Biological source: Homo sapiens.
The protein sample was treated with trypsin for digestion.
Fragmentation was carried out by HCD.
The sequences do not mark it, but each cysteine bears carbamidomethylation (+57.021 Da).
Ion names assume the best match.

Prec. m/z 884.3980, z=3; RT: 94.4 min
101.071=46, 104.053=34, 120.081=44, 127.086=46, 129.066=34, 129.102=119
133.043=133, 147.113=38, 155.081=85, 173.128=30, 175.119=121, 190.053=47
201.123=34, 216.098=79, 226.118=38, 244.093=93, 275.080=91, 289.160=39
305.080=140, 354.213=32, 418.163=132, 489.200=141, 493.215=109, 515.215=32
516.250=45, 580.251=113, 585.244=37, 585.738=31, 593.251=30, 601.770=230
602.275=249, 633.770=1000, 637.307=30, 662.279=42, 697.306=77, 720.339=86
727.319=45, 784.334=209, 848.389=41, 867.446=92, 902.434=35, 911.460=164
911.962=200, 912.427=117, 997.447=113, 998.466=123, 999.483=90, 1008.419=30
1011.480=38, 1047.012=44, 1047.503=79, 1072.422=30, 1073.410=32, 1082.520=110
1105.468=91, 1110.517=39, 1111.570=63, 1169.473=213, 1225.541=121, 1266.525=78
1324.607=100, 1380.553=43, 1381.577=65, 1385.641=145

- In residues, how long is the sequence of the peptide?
  The peptide has 24 residues.

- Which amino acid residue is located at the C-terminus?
  It is arginine (R).

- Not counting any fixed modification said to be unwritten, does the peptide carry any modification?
  Yes - oxidation on M22.

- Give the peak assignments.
  m/z 175.119: y1
m/z 289.160: y2
m/z 493.215: y4
m/z 580.251: y5
m/z 727.319: y6
m/z 784.334: y7
m/z 1072.422: y9
m/z 1169.473: y10
m/z 585.244: y10++
m/z 1266.525: y11
m/z 633.770: y11++
m/z 662.279: y12++
m/z 1380.553: y13
m/z 867.446: b8
m/z 1111.570: b10
m/z 1385.641: b13
m/z 516.250: y5-CH4SO
m/z 720.339: y7-CH4SO
m/z 848.389: y8-CH4SO
m/z 1008.419: y9-CH4SO
m/z 601.770: y11-CH4SO++
m/z 275.080: int(CGG)
m/z 354.213: int(PQK)
m/z 101.071: imm. Q
m/z 104.053: imm. M
m/z 120.081: imm. F
m/z 133.043: imm. C(cam)
m/z 602.275: y11-CH4SO++ isotope

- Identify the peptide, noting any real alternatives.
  {"LPQKGDVEMLCGGPPCQGFSGM[Oxidation]NR": "99%"}

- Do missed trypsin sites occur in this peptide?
  Yes; the enzyme missed 1, after K4.

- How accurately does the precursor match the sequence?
  m/z calculated: 884.3993. Resulting error: -1.5 ppm.